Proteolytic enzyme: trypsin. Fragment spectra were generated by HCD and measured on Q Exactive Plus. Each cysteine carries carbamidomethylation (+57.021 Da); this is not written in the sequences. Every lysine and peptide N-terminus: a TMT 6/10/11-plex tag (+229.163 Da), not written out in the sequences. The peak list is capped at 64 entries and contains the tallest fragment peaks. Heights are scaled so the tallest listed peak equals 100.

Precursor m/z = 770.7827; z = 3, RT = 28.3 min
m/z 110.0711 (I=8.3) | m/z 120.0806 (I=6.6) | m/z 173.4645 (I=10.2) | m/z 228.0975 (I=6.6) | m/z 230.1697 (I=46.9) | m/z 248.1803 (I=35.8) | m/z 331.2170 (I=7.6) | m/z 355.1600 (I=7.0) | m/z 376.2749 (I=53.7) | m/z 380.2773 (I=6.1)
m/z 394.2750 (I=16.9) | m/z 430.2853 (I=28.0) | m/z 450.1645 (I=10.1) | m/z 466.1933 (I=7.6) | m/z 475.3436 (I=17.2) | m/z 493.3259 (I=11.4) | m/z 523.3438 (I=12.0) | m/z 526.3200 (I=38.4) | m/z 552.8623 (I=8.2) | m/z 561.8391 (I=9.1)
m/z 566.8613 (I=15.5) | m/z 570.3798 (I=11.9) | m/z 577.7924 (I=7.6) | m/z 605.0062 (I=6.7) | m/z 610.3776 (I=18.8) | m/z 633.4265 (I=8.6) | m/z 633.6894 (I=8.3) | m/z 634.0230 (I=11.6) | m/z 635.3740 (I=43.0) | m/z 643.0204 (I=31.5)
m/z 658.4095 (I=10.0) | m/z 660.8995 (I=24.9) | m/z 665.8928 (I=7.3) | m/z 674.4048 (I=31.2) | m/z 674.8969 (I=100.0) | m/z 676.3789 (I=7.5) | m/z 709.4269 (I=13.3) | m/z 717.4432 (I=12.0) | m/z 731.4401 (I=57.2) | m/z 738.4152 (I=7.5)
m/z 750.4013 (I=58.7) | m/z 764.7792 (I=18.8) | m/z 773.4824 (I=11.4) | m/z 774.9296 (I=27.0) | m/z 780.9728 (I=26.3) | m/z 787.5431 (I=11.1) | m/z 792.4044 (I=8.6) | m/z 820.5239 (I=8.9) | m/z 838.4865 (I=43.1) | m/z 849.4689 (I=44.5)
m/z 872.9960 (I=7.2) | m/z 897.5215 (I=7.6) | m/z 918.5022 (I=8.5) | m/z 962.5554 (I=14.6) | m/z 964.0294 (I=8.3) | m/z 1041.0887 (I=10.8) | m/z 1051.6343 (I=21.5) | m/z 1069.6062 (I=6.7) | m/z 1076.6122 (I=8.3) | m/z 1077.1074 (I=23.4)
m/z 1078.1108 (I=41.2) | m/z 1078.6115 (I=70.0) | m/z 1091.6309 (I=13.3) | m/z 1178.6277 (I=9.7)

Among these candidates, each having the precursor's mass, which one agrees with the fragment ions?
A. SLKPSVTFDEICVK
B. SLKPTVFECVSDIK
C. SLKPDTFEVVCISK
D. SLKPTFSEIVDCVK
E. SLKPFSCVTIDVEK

Option D, SLKPTFSEIVDCVK.

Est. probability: 99%
Peaks accounted for: 120.0806 (imm. F), 230.1697 (intact tag), 376.2749 (y1), 394.2750 (b3²⁺), 430.2853 (b2), 475.3436 (y2), 493.3259 (b5²⁺), 566.8613 (b6²⁺), 610.3776 (b7²⁺), 635.3740 (y3), 665.8928 (b8-H2O²⁺), 674.8969 (b8²⁺), 731.4401 (b9²⁺), 750.4013 (y4), 764.7792 (precursor-H2O³⁺), 780.9728 (b10²⁺), 787.5431 (b3), 838.4865 (b11²⁺), 849.4689 (y5), 918.5022 (b12²⁺), 962.5554 (y6), 1178.6277 (y8)